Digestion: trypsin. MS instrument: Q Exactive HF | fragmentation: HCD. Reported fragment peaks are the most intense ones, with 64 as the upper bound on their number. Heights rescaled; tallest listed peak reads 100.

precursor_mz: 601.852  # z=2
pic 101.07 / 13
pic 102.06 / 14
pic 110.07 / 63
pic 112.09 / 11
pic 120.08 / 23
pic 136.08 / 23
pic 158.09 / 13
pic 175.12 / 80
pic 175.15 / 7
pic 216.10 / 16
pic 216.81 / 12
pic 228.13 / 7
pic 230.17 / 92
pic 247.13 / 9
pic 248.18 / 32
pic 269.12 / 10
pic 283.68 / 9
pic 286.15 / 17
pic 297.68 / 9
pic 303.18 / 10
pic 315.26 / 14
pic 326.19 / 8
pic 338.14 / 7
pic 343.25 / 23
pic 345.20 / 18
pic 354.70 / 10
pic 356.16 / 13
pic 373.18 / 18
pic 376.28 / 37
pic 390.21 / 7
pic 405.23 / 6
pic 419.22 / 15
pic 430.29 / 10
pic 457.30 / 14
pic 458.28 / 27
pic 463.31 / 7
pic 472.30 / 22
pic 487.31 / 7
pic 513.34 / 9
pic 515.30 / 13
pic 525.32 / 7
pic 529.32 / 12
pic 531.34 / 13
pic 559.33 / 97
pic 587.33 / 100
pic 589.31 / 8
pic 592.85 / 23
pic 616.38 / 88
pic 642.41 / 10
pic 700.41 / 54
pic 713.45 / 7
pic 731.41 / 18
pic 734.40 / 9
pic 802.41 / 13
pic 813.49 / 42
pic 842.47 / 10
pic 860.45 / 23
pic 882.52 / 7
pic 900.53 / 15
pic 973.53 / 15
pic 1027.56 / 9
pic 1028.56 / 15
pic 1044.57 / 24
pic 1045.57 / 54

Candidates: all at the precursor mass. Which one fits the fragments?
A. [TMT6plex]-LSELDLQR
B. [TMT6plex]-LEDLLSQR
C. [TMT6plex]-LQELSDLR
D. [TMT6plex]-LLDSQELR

B fits best.

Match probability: 0.99
Labelled peaks:
y1: 175.12
y2: 303.18
y3: 390.21
y5: 616.38
y6: 731.41
y7: 860.45
b1: 343.25
b2: 472.30
b3: 587.33
b4: 700.41
b5: 813.49
b6: 900.53
y1-NH3: 158.09
y2-NH3: 286.15
y3-NH3: 373.18
b6-H2O: 882.52
a1: 315.26
a3: 559.33
precursor-H2O^2: 592.85
internal SQ: 216.10
imm Q: 101.07
imm E: 102.06
imm R-NH3: 112.09
tag ion: 230.17